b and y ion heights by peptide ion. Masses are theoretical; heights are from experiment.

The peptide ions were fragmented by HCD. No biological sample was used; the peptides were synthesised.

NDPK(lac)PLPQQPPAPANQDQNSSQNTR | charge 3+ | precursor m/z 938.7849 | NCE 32
175.119 17 y1
276.167 8 y2
327.130 8 b3
390.210 4 y3
518.268 23 y4
525.234 4 y9++
527.246 23 b4
605.300 7 y5
646.285 21 y11++
678.351 12 b12++
681.803 9 y12++
692.332 9 y6
737.383 29 b6
806.375 8 y7
862.901 100 y16++
883.447 3 b16++
934.434 18 y8
1049.461 25 y9
1090.553 7 b9
1244.612 3 y22++
1291.562 32 y11
1362.599 10 y12
1459.652 37 y13
1530.689 4 y14
1627.742 3 y15
1724.795 4 y16

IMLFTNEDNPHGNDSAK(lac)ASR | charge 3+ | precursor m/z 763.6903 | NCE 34
175.119 42 y1
245.132 100 b2
333.188 19 y3
358.216 27 b3
557.765 33 y10++
606.292 37 y11++
663.313 13 y12++
691.373 30 y6
720.827 16 y13++
806.400 14 y7
842.370 30 y15++
843.365 9 b15++
892.893 50 y16++
920.443 23 y8
966.428 45 y17++
977.465 79 y9
1014.460 18 b18++
1022.970 34 y18++
1114.524 34 y10
1211.576 79 y11
1325.619 12 y12
1440.646 7 y13

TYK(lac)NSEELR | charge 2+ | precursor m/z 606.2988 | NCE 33
175.119 13 y1
265.118 8 b2
288.203 13 y2
417.246 6 y3
465.234 11 b3
474.243 8 y7++
546.288 7 y4
555.775 5 y8++
579.277 1 b4
633.320 27 y5
747.363 79 y6
947.479 100 y7
1110.543 4 y8

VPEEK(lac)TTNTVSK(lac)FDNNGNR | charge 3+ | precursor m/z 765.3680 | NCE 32
175.119 25 y1
197.128 7 b2
289.162 5 y2
326.171 4 b3
328.169 1 b5++
346.183 8 y3
378.692 1 b6++
418.686 2 y7++
455.214 3 b4
460.226 10 y4
486.238 1 b8++
518.744 13 y8++
536.761 38 b9++
562.260 5 y9++
574.269 23 y5
586.296 5 b10++
655.330 10 b5
689.296 43 y6
719.339 1 y12++
756.377 12 b6
836.365 75 y7
857.425 8 b7
971.468 5 b8
1003.471 1 b17++
1036.481 35 y8
1072.516 11 b9
1123.513 100 y9
1171.584 6 b10
1222.581 7 y10
1258.616 6 b11
1437.672 1 y12

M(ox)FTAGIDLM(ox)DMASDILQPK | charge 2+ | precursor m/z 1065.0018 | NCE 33
147.113 17 y1
244.166 100 y2
295.111 99 b2
372.224 22 y3
396.159 41 b3
467.196 9 b4
485.308 21 y4
524.217 16 b5
598.392 22 y5
637.301 8 b6
713.419 10 y6
752.328 7 b7
800.451 22 y7
865.412 4 b8
871.488 18 y8
1002.529 21 y9
1117.556 28 y10
1127.475 4 b10
1264.591 19 y11
1377.675 14 y12
1492.702 30 y13
1605.786 4 y14
1662.808 18 y15
1733.845 6 y16

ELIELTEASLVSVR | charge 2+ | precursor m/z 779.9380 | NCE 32
175.119 43 y1
243.134 100 b2
274.187 14 y2
356.218 19 b3
485.261 20 b4
573.372 1 y5
598.345 3 b5
602.333 3 y11++
658.875 3 y12++
660.404 19 y6
731.441 36 y7
860.484 16 y8
961.531 49 y9
986.504 3 b9
1074.615 25 y10
1203.658 38 y11

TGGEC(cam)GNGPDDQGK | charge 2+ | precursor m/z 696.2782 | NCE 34
147.113 100 y1
159.076 89 b2
204.134 74 y2
216.098 30 b3

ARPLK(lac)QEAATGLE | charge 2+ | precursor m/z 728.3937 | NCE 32
148.060 83 y1
228.146 31 b2
261.145 49 y2
318.166 10 y3
383.732 2 b6++
419.214 14 y4
438.282 6 b4
448.253 10 b7++
483.772 49 b8++
490.251 8 y5
509.756 1 y9++
519.291 21 b9++
566.298 1 y10++
569.814 13 b10++
598.325 6 b11++
638.398 31 b5
654.867 10 b12++
766.457 15 b6
895.500 29 b7
966.537 32 b8
1037.574 37 b9
1138.621 42 b10
1195.643 100 b11
1228.642 3 y11
1308.727 14 b12

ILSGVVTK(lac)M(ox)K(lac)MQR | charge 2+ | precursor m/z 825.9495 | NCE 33
175.119 49 y1
227.175 38 b2
303.178 18 y2
314.207 10 b3
371.229 14 b4
434.218 12 y3
491.246 11 y6++
634.334 26 y4
781.370 32 y5
981.486 33 y6
1082.533 100 y7
1181.602 77 y8
1280.670 15 y9
1337.692 20 y10
1424.724 40 y11

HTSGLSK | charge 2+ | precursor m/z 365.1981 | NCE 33
147.113 74 y1
234.145 100 y2
239.114 37 b2
347.229 44 y3
491.282 98 y5

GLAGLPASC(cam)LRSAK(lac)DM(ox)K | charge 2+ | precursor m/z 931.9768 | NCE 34
147.113 100 y1
171.113 19 b2
242.150 45 b3
299.171 47 b4
412.255 7 b5
509.308 20 b6
580.345 23 b7
667.377 8 b8
858.924 21 b16++

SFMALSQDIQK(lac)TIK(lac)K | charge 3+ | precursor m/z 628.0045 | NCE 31
147.113 53 y1
235.108 100 b2
347.229 81 y2
366.148 53 b3
381.242 4 y5++
437.185 29 b4
445.271 1 y6++
460.313 21 y3
501.813 11 y7++
550.269 14 b5
559.327 1 y8++
561.361 87 y4
623.356 4 y9++
637.301 8 b6
761.477 43 y5
765.360 4 b7
868.450 1 b14++
880.387 17 b8
889.535 62 y6
1002.619 24 y7
1117.646 31 y8
1245.705 3 y9
1332.737 14 y10
1535.777 1 b13

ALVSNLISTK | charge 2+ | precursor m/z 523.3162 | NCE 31
147.113 28 y1
185.128 98 b2
248.160 7 y2
281.184 1 y5++
284.197 28 b3
335.193 42 y3
371.229 3 b4
431.256 2 y8++
448.277 18 y4
561.361 6 y5
598.356 5 b6
675.404 21 y6
762.436 100 y7
861.504 79 y8
899.520 1 b9
974.588 2 y9